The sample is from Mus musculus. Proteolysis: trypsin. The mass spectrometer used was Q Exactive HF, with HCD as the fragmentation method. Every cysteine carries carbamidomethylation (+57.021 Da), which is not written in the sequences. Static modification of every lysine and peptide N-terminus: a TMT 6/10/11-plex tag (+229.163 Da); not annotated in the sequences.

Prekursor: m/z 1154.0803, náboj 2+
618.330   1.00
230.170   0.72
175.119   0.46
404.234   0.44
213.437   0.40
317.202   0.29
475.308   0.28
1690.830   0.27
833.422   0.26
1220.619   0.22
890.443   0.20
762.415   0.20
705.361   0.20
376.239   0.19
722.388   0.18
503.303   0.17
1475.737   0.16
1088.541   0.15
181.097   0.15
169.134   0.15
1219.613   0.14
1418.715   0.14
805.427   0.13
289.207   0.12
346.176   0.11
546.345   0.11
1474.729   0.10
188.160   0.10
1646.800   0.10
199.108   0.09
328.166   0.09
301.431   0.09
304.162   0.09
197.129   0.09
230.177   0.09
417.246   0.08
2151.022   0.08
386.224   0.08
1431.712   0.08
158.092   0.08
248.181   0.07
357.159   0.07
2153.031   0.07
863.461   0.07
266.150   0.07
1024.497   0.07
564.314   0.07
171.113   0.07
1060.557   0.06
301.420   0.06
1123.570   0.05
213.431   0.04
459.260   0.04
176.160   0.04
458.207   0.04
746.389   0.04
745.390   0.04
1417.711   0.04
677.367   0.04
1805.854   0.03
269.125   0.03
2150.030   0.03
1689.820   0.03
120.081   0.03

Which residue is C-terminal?
R (arginine).

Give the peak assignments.
120.081  F immonium
158.092  y1-NH3
169.134  internal-PV-CO
171.113  internal-PT-CO
175.119  y1
181.097  internal-PT-H2O
197.129  internal-PV
199.108  internal-PT
230.170  whole tag
289.207  a1
304.162  y2
317.202  b1
328.166  internal-PTF-H2O
346.176  internal-PTF
357.159  internal-PVC
376.239  a2
386.224  b2-H2O
404.234  b2
417.246  y3
458.207  internal-TPVC
459.260  internal-PTFL
475.308  a3
503.303  b3
564.314  y4
618.330  b4
677.367  a5
705.361  b5
745.390  y6-NH3
762.415  y6
805.427  a6
833.422  b6
863.461  y7
890.443  b7
1088.541  b9
1219.613  y10
1220.619  y10 M+1
1417.711  y12
1474.729  y13
1475.737  y13 M+1
1689.820  y15

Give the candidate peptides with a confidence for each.
SSVDSQGPTPVCTPTFLER
Posterior probability: 0.99